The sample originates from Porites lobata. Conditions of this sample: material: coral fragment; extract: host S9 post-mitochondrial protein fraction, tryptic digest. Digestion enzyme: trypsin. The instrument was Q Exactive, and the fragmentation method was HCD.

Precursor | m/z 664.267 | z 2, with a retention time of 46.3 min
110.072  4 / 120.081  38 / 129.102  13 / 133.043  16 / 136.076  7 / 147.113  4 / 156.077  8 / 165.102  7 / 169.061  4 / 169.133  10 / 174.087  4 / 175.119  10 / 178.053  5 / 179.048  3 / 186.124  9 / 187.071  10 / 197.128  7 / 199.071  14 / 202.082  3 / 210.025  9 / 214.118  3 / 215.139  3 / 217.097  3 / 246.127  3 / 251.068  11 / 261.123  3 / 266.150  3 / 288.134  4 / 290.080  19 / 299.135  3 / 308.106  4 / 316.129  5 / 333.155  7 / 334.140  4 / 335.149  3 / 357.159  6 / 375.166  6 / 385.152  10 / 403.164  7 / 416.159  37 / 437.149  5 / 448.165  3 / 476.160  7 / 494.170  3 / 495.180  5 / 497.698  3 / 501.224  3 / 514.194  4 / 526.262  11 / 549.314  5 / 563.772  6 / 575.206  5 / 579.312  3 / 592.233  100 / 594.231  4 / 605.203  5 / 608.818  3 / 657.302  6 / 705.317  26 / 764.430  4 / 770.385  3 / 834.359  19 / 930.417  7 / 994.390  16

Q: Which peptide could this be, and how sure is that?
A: EGFC[Carbamidomethyl]ELPC[Carbamidomethyl]C[Carbamidomethyl]R (99%)

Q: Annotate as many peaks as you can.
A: 175.119 = y1 +R, 335.149 = y2 +C[Carbamidomethyl], 495.180 = y3 +C[Carbamidomethyl], 592.233 = y4 +P, 705.317 = y5 +L, 834.359 = y6 +E, 994.390 = y7 +C[Carbamidomethyl], 497.698 = y7++, 187.071 = b2 +EG, 334.140 = b3 +F, 494.170 = b4 +C[Carbamidomethyl], 575.206 = y4-NH3, 169.061 = b2-H2O, 316.129 = b3-H2O, 476.160 = b4-H2O, 605.203 = b5-H2O, 290.080 = internal-C[Carbamidomethyl]E, 308.106 = internal-FC[Carbamidomethyl], 385.152 = internal-C[Carbamidomethyl]EL-H2O, 403.164 = internal-C[Carbamidomethyl]EL, 437.149 = internal-FC[Carbamidomethyl]E, 120.081 = Imm-F, 133.043 = Imm-C(cam)

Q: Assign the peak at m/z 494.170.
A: The ion at m/z 494.170 is b4, corresponding to the first 4 residues (EGFC), charge 1+.